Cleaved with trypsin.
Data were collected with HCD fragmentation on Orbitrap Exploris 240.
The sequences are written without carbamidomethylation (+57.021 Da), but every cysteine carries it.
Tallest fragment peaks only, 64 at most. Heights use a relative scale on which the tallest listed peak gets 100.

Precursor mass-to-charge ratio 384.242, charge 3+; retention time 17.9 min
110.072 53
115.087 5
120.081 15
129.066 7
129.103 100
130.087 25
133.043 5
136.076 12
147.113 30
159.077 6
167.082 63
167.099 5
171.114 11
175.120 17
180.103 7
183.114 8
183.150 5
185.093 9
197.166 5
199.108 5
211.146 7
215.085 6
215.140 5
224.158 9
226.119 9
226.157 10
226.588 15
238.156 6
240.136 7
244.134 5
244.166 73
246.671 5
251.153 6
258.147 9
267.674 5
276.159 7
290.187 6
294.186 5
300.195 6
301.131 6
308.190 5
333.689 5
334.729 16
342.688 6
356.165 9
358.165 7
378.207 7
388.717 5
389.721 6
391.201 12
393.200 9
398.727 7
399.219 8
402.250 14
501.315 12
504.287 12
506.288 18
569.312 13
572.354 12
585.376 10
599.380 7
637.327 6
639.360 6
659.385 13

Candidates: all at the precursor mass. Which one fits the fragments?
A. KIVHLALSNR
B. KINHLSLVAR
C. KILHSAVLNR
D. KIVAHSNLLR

KILHSAVLNR, candidate C. The number of matched b and y ions is 1 for A, 1 for B, 8 for C and 1 for D.

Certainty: secure
Peak assignments:
- 110.072: Imm-H
- 175.120: y1
- 238.156: b4-NH3++
- 246.671: b4++
- 290.187: b5++
- 389.721: y7-H2O++
- 398.727: y7++
- 402.250: y3
- 501.315: y4
- 572.354: y5
- 659.385: y6